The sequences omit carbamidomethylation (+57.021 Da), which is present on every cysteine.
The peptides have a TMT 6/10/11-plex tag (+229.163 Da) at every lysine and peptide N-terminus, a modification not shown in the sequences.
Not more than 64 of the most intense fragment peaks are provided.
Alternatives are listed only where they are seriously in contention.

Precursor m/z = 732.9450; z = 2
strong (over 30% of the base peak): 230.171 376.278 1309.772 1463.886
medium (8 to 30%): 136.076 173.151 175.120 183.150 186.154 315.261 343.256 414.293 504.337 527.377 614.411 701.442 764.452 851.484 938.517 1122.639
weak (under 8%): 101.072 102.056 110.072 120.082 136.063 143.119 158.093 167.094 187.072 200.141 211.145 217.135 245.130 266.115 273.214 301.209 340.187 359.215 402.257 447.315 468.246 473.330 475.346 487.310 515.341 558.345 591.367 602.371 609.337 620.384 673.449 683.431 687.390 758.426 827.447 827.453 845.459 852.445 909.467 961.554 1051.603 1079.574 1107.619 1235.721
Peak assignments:
101.072  imm. Q
136.076  imm. Y
230.171  tag ion
315.261  a1
343.256  b1
376.278  y1
414.293  b2
487.310  y2-NH3
504.337  y2
527.377  b3
614.411  b4
673.449  a5
683.431  b5-H2O
701.442  b5
764.452  y4
851.484  y5
938.517  y6
961.554  b7
1051.603  y7
1122.639  y8
Top candidate: IALSSPYQK
P(correct): 99%
Share of listed intensity explained: 52%
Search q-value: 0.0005

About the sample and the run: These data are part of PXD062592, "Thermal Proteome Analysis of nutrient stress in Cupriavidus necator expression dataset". The origin of the sample is Cupriavidus necator H16. Recorded for this sample: strain: H16; material: cells. The digest was prepared with trypsin. Acquisition instrument: Q Exactive. Fragments with a clear isotope pattern were recalculated as singly charged ions.